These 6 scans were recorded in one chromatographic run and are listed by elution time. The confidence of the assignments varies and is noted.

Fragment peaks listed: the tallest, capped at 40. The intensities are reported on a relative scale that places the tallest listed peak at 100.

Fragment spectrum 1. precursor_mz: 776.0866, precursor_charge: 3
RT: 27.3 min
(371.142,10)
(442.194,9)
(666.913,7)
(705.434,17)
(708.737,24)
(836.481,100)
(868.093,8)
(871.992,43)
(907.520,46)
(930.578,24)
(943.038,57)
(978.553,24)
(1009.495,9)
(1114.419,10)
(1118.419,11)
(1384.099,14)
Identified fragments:
705.434 → y7+
930.578 → y9+ +PK
836.481 → y17++
871.992 → y18++ +A
907.520 → y19++ +A
943.038 → y20++ +A
978.553 → y21++ +A
708.737 → y23+++ +PA
442.194 → b5+
Leading candidate: DSPAAAAAPDGATATKPKPPPIGPK
Match probability: 90%
Could also be: n/a
Mods: none
Elemental formula: C103H168N28O33
Error: +2.2 ppm
Bonds covered: 8 of 24
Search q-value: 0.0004
Neutral mass: 2325.238 Da

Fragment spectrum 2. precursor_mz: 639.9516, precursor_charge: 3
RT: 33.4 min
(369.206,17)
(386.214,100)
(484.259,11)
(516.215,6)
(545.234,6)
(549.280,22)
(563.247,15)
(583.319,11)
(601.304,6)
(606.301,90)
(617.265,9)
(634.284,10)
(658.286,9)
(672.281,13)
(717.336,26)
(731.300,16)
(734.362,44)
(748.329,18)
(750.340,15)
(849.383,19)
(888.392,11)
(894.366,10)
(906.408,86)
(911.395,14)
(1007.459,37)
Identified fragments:
386.214 → y4+
549.280 → y5+ +Y
606.301 → y6+ +G
734.362 → y7+ +Q
849.383 → y8+ +D
906.408 → y9+ +G
1007.459 → y10+ +T
563.247 → b5+
634.284 → b6+ +A
748.329 → b7+ +N
911.395 → b8+ +Y
717.336 → y7-NH3+
888.392 → y9-H2O+
545.234 → b5-H2O+
617.265 → b6-NH3+
731.300 → b7-NH3+
894.366 → b8-NH3+
Leading candidate: TAENFANYTGDQGYPGGR
Match probability: 99%
Could also be: n/a
Mods: none
Elemental formula: C82H116N24O30
Error: +2.1 ppm
Bonds covered: 10 of 17
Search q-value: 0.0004
Neutral mass: 1916.833 Da

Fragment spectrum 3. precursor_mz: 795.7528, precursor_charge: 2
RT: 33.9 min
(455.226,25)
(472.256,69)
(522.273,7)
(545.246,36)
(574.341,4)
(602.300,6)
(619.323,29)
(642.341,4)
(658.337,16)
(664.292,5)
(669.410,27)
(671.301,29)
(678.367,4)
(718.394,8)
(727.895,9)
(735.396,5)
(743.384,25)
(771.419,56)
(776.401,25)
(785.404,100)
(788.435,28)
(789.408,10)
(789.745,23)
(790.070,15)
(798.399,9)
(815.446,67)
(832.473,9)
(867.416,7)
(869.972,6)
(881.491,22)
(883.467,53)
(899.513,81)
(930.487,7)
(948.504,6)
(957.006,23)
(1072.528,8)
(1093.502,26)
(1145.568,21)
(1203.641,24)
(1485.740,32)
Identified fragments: none
Leading candidate: no peptide assigned
Neutral mass: 1589.491 Da

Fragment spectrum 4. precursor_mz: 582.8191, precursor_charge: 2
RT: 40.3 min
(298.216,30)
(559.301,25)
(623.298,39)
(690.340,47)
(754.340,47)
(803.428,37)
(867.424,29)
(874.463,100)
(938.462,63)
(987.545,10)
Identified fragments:
623.298 → y5+
754.340 → y6+ +M
867.424 → y7+ +L
938.462 → y8+ +A
298.216 → b3+ +LLA
559.301 → y5-CH4SO+
690.340 → y6-CH4SO+
803.428 → y7-CH4SO+
874.463 → y8-CH4SO+
987.545 → y9-CH4SO+
Leading candidate: LLALMGM[Oxidation]PFR
Match probability: 90%
Could also be: n/a
Mods: oxidation on M7
Elemental formula: C53H89N13O12S2
Error: +3.6 ppm
Bonds covered: 4 of 9
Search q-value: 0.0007
Taxon: Arabidopsis thaliana
Neutral mass: 1163.624 Da

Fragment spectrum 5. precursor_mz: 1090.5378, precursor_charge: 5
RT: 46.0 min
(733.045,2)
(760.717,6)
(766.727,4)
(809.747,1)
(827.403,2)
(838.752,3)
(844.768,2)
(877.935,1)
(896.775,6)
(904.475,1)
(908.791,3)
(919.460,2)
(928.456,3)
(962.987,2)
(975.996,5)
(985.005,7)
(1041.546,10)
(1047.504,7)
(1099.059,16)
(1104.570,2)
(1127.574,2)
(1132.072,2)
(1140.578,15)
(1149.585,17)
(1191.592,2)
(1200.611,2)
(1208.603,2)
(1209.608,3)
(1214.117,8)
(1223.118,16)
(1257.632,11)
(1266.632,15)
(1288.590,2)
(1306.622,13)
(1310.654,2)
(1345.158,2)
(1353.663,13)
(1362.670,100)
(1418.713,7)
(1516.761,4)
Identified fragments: none
Leading candidate: not identified
Neutral mass: 5447.653 Da

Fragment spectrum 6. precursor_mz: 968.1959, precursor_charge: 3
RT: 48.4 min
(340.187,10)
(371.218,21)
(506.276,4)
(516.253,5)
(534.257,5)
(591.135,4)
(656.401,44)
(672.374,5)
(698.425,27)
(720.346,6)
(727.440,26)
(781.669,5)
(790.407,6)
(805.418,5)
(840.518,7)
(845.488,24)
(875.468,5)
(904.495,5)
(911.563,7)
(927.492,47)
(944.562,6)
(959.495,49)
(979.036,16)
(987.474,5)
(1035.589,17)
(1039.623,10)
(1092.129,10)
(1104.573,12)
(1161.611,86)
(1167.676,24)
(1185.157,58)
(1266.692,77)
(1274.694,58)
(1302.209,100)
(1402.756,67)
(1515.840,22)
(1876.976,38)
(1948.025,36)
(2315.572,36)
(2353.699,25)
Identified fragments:
656.401 → y6+
727.440 → y7+ +A
840.518 → y8+ +I
911.563 → y9+ +A
1039.623 → y11+ +AG
1167.676 → y13+ +GA
979.036 → y20++
1035.589 → y21++ +I
1092.129 → y22++ +I
1185.157 → y24++ +GE
1266.692 → y25++ +Y
1302.209 → y26++ +A
720.346 → b6+
1402.756 → b12-H2O+
959.495 → b18-NH3++
340.187 → int PEI
Leading candidate: WLAYGEIINGRFAMLGAAGAIAPEILGK
Match probability: 90%
Could also be: n/a
Mods: none
Elemental formula: C135H212N34O35S
Error: +2.9 ppm
Bonds covered: 12 of 27
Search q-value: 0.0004
Neutral mass: 2901.566 Da

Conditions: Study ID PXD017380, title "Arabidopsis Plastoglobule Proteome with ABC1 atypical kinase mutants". Species sampled: Arabidopsis thaliana. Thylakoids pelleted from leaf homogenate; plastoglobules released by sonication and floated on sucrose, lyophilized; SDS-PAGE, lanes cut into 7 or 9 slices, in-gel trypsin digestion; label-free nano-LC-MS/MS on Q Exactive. Proteolytic enzyme: trypsin. Spectra were acquired on Q Exactive.